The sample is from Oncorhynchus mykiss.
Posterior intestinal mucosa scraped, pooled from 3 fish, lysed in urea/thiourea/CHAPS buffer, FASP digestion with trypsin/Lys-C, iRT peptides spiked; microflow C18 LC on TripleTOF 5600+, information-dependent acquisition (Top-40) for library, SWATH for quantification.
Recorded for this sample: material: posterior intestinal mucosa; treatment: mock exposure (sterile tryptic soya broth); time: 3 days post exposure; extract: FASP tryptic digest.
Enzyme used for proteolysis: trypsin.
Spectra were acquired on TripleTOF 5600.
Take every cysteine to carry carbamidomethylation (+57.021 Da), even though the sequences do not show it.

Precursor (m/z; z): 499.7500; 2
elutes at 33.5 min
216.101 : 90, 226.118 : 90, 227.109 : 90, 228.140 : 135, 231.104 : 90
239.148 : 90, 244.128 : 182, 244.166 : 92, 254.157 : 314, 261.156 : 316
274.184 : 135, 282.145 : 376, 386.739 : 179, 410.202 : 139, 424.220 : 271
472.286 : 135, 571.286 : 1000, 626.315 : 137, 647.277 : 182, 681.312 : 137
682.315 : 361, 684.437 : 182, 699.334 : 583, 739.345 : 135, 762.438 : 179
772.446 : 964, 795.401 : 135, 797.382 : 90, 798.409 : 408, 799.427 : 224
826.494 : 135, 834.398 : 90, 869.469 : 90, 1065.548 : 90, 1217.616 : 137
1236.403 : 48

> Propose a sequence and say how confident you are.
EAVQFYNK 99%

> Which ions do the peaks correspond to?
244.13 y2-NH3, 261.16 y2, 282.15 b3-H2O, 410.20 b4-H2O, 424.22 y3, 571.29 y4, 682.32 y5-NH3, 699.33 y5, 798.41 y6

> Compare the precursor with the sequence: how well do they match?
Referenced to the computed m/z of 499.7507, the error is -1.4 ppm.

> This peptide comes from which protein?
Stress-induced-phosphoprotein 1 (A0A8C7UX37), residues 464 to 471; the same sequence is also encoded elsewhere (other genes: 10).